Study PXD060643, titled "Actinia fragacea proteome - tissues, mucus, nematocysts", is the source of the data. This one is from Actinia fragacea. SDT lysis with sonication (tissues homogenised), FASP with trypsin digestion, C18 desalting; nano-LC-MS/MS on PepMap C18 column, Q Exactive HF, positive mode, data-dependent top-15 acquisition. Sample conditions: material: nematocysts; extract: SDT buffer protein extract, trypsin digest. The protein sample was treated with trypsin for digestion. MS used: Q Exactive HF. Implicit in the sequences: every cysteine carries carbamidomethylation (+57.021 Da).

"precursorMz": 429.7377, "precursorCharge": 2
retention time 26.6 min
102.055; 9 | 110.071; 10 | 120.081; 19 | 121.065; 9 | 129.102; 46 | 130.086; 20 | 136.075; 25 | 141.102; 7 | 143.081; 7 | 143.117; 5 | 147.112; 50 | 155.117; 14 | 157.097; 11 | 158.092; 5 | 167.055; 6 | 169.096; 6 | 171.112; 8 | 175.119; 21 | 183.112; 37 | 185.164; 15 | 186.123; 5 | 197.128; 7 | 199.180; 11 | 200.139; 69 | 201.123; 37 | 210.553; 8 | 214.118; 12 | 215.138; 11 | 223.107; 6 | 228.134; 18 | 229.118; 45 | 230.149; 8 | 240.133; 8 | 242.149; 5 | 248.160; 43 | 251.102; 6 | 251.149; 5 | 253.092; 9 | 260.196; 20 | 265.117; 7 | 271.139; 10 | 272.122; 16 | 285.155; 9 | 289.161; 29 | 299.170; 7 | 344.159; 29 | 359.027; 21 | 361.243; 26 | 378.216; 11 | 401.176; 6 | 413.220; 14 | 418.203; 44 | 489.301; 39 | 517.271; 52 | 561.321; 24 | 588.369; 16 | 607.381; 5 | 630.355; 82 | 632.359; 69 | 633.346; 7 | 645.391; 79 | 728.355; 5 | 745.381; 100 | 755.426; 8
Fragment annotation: 175.12 y1 +R, 289.16 y2 +N, 418.20 y3 +E, 517.27 y4 +V, 630.36 y5 +L, 745.38 y6 +D, 229.12 b2 +ID, 158.09 y1-NH3, 401.18 y3-NH3, 728.36 y6-NH3, 201.12 a2, 102.06 Imm-E
Candidate: IDLVENR
Confidence: secure, 99%
PTMs: none | Molecular formula: C36H63N11O13 | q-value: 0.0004